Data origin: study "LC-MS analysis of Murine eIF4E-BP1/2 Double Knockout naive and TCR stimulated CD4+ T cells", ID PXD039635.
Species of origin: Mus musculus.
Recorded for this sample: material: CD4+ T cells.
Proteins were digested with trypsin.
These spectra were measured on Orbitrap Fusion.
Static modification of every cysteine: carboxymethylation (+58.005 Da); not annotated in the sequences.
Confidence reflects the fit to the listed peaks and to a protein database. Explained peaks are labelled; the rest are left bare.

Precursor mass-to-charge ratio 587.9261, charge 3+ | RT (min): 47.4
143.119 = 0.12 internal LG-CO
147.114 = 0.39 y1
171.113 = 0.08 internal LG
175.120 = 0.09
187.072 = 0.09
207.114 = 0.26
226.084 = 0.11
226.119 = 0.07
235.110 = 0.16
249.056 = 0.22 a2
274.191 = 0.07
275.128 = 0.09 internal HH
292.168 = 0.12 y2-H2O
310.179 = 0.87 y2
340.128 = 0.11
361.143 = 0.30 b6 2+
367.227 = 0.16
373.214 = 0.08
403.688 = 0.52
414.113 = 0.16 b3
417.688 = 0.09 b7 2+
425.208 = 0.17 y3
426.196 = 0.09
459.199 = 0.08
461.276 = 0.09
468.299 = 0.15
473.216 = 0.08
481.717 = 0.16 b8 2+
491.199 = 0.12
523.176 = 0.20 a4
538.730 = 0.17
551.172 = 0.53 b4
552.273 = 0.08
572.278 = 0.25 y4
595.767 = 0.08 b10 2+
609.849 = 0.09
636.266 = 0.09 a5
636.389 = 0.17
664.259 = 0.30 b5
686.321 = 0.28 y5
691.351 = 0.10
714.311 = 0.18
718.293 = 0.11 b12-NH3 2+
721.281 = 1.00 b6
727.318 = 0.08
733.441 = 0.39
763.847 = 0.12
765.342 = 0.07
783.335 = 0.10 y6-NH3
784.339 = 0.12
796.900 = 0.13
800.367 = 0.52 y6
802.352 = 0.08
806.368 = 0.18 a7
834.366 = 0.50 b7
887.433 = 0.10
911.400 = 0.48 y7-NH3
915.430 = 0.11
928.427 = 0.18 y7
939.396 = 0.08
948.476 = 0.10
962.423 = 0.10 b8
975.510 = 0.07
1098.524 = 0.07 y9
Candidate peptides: {"DCHHLGIQNNFDYK": 0.99}
Modifications: only the fixed ones
Molecular formula: C76H108N22O25S
Mass error: -0.7 ppm
Explained intensity: 63%
Cleavages seen: 11 of 13
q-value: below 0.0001
Source protein: Deoxynucleoside triphosphate triphosphohydrolase SAMHD1 (Samhd1, Q60710)
Species: Mus musculus
Neutral mass: 1760.756 Da
Residues whose order the peaks leave open: D1-H3